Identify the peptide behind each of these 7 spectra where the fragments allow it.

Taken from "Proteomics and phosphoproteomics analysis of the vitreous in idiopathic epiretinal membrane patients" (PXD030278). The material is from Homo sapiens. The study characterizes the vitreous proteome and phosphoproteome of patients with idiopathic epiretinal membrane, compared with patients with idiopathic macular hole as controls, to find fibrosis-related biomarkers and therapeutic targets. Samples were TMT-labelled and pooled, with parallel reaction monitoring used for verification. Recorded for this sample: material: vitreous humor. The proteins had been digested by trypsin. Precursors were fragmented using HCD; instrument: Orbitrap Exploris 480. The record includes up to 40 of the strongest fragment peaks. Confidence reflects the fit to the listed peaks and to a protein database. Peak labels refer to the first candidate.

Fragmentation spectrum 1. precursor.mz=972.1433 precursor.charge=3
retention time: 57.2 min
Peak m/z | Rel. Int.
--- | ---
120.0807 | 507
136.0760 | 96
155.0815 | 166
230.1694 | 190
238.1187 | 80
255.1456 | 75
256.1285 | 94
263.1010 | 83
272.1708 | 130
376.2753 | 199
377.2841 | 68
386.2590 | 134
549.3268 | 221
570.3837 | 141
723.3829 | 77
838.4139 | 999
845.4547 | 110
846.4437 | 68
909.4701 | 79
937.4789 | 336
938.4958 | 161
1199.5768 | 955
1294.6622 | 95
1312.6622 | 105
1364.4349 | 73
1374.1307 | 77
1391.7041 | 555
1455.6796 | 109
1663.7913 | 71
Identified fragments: 272.1708 (y2 +PR), 1455.6796 (y12), 386.2590 (b2 +[TMT6plex]-GV), 549.3268 (b3 +Y), 723.3829 (b5 +SS), 838.4139 (b6 +D), 937.4789 (b7 +V), 1199.5768 (b9 +FD), 1312.6622 (b10 +I), 255.1456 (y2-17), 845.4547 (y7-64), 1294.6622 (b10-18), 155.0815 (PG internal), 238.1187 (PGT-18 internal), 256.1285 (PGT internal), 263.1010 (FD internal), 120.0807 (imm F), 136.0760 (imm Y), 230.1694 (intact tag)
Leading candidate: [TMT6plex]-GVYSSDVFDIFPGTYQTLEM[Oxidation]FPR (90%)
Theoretical neutral mass: 2913.4098 Da
Precursor error: -0.6 ppm
Intensity explained: 75%
From protein: Ceruloplasmin (CP, P00450)

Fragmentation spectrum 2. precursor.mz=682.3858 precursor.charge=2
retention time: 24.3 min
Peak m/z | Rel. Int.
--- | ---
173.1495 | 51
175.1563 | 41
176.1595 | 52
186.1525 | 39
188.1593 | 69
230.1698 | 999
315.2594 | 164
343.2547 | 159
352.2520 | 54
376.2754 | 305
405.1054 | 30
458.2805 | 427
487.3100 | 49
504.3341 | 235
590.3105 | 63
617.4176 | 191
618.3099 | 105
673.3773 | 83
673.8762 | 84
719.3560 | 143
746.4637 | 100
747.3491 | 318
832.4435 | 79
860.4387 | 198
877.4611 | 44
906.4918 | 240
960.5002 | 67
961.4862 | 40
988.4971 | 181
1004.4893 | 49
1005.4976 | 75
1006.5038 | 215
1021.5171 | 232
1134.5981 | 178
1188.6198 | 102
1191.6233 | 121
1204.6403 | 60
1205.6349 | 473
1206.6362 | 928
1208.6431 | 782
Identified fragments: 376.2754 (y1 +K[TMT6plex]), 504.3341 (y2 +Q), 617.4176 (y3 +L), 746.4637 (y4 +E), 906.4918 (y5 +C[Carbamidomethyl]), 1021.5171 (y6 +D), 343.2547 (b1 +[TMT6plex]-L), 458.2805 (b2 +D), 618.3099 (b3 +C[Carbamidomethyl]), 747.3491 (b4 +E), 860.4387 (b5 +L), 988.4971 (b6 +Q), 487.3100 (y2-17), 1004.4893 (y6-17), 315.2594 (a1), 590.3105 (a3), 719.3560 (a4), 832.4435 (a5), 960.5002 (a6), 673.3773 (p-18(2+)), 673.8762 (p-17(2+)), 405.1054 (DC[Carbamidomethyl]E internal), 230.1698 (intact tag)
Leading candidate: [TMT6plex]-LDC[Carbamidomethyl]ELQK[TMT6plex] (65%) or [TMT6plex]-IDC[Carbamidomethyl]ELQK[TMT6plex] (30%)
The sequence fits with Ile and with Leu.

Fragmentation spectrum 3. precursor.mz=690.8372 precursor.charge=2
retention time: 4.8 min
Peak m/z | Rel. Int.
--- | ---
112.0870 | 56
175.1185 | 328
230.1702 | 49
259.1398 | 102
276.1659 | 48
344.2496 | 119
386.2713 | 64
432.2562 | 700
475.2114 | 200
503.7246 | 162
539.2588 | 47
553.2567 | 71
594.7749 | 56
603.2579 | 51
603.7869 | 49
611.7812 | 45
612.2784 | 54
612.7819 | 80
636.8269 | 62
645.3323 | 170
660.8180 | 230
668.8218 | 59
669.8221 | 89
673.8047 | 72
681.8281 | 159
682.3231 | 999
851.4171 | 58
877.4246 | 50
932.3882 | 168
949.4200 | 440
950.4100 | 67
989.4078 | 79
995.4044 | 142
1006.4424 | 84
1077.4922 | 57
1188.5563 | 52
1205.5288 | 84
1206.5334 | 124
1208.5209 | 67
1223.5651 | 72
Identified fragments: 175.1185 (y1 +R), 276.1659 (y2 +T), 432.2562 (y4 +GV), 995.4044 (y8), 386.2713 (b1 +[TMT6plex]-R), 949.4200 (b5), 475.2114 (b5(2+)), 1006.4424 (b6 +G), 503.7246 (b6(2+)), 553.2567 (b7(2+) +V), 603.7869 (b8(2+) +T), 259.1398 (y2-17), 932.3882 (b5-17), 989.4078 (b6-17), 1188.5563 (b8-18), 594.7749 (b8-18(2+)), 681.8281 (p-18(2+)), 682.3231 (p-17(2+)), 112.0870 (imm R-17), 230.1702 (intact tag)
Leading candidate: [TMT6plex]-RC[Carbamidomethyl]C[Carbamidomethyl]QDGVTR (95%)
Theoretical neutral mass: 1379.6601 Da
Precursor error: -0.2 ppm
Intensity explained: 71%

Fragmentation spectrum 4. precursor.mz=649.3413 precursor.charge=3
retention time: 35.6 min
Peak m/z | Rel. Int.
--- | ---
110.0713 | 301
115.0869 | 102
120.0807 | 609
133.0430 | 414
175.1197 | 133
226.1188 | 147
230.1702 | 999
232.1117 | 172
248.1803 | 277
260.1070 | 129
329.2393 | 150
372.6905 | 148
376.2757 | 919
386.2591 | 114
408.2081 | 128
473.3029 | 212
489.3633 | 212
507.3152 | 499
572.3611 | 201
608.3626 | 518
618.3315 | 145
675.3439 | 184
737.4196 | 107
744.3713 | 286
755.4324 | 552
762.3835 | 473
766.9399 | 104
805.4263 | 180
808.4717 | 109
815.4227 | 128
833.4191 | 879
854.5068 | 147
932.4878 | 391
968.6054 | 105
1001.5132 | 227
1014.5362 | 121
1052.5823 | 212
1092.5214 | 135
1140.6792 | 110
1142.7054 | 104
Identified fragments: 376.2757 (y1 +K[TMT6plex]), 507.3152 (y2 +M), 608.3626 (y3 +T), 755.4324 (y4 +F), 854.5068 (y5 +V), 1014.5362 (y6 +C[Carbamidomethyl]), 618.3315 (b4), 675.3439 (b5 +G), 762.3835 (b6 +S), 833.4191 (b7 +A), 932.4878 (b8 +V), 1092.5214 (b9 +C[Carbamidomethyl]), 737.4196 (y4-18), 744.3713 (b6-18), 805.4263 (a7), 232.1117 (VC[Carbamidomethyl]-28 internal), 260.1070 (VC[Carbamidomethyl] internal), 120.0807 (imm F), 133.0430 (imm C(cam)), 230.1702 (intact tag)
Leading candidate: [TMT6plex]-GTTEGSAVC[Carbamidomethyl]VFTMK[TMT6plex] (99%)
Theoretical neutral mass: 1945.0055 Da
Precursor error: -1.7 ppm
Intensity explained: 71%
From protein: Semaphorin-4B (SEMA4B, Q9NPR2)

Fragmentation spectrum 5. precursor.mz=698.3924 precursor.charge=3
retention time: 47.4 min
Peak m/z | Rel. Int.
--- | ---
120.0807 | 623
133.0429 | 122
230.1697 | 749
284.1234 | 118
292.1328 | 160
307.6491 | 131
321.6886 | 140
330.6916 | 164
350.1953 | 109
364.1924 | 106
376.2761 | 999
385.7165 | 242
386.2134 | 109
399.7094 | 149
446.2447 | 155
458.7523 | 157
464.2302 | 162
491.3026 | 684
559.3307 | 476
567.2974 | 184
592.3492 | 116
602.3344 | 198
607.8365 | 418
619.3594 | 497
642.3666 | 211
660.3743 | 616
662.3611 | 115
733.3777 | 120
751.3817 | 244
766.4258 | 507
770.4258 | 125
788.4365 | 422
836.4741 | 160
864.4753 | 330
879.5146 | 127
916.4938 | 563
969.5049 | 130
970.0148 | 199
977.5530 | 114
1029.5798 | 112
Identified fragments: 376.2761 (y1 +K[TMT6plex]), 491.3026 (y2 +D), 619.3594 (y3 +Q), 766.4258 (y4 +F), 879.5146 (y5 +L), 446.2447 (b2 +[TMT6plex]-SE), 559.3307 (b3 +L), 660.3743 (b4 +T), 788.4365 (b5 +Q), 916.4938 (b6 +Q), 1029.5798 (b7 +L), 602.3344 (y3-17), 642.3666 (b4-18), 770.4258 (b5-18), 120.0807 (imm F), 230.1697 (intact tag)
Leading candidate: [TMT6plex]-SELTQQLNALFQDK[TMT6plex] (99%)
Theoretical neutral mass: 2092.1570 Da
Precursor error: -0.8 ppm
Intensity explained: 64%
From protein: Apolipoprotein A-IV (APOA4, P06727)

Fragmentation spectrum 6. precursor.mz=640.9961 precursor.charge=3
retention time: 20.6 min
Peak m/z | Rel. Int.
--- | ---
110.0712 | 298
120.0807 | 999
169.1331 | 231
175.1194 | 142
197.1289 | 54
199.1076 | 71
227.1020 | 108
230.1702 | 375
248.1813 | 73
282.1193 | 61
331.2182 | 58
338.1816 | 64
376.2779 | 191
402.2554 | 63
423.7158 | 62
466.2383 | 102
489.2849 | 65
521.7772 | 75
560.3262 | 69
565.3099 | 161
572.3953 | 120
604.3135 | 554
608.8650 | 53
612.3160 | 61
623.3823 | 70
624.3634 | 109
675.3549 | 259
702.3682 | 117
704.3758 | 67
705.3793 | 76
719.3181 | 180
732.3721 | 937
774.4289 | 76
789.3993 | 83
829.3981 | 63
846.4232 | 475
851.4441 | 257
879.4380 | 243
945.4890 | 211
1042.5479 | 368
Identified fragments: 175.1194 (y1 +R), 338.1816 (y2 +Y), 466.2383 (y3 +Q), 565.3099 (y4 +V), 702.3682 (y5 +H), 789.3993 (y6 +S), 846.4232 (y7 +G), 423.7158 (y7(2+)), 945.4890 (y8 +V), 1042.5479 (y9 +P), 521.7772 (y9(2+)), 331.2182 (b1 +[TMT6plex]-T), 402.2554 (b2 +A), 489.2849 (b3 +S), 604.3135 (b4 +D), 675.3549 (b5 +A), 732.3721 (b6 +G), 879.4380 (b7 +F), 829.3981 (y7-17), 704.3758 (a6), 851.4441 (a7), 169.1331 (PV-28 internal), 197.1289 (PV internal), 282.1193 (GSH internal), 110.0712 (imm H), 120.0807 (imm F), 230.1702 (intact tag)
Leading candidate: [TMT6plex]-TASDAGFPVGSHVQYR (99%)
Theoretical neutral mass: 1919.9693 Da
Precursor error: -1.5 ppm
Intensity explained: 84%
From protein: Seizure 6-like protein 2 (SEZ6L2, Q6UXD5)

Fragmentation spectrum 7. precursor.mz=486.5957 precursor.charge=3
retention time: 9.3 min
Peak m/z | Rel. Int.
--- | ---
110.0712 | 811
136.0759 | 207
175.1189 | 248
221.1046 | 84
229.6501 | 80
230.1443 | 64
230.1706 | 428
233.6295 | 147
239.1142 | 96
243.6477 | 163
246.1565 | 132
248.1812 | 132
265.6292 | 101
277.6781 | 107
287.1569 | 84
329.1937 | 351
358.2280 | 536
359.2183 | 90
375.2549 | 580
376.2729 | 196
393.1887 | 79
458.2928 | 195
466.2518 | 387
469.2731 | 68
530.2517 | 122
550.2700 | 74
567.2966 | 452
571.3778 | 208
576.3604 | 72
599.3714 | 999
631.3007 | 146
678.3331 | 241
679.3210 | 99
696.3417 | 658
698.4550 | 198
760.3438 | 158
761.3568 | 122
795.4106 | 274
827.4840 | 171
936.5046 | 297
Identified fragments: 175.1189 (y1 +R), 246.1565 (y2 +A), 393.1887 (y3 +M[Oxidation]), 530.2517 (y4 +H), 265.6292 (y4(2+)), 631.3007 (y5 +T), 760.3438 (y6 +E), 358.2280 (b1 +[TMT6plex]-Q), 599.3714 (b3 +QL), 827.4840 (b5 +VE), 329.1937 (y3-64), 466.2518 (y4-64), 233.6295 (y4-64(2+)), 567.2966 (y5-64), 696.3417 (y6-64), 795.4106 (y7-64), 458.2928 (a2), 571.3778 (a3), 221.1046 (TH-18 internal), 239.1142 (TH internal), 110.0712 (imm H), 230.1706 (intact tag)
Leading candidate: [TMT6plex]-QQLVETHM[Oxidation]AR (99%)
Theoretical neutral mass: 1456.7659 Da
Precursor error: -0.5 ppm
Intensity explained: 70%
From protein: Amyloid-beta precursor protein (APP, P05067)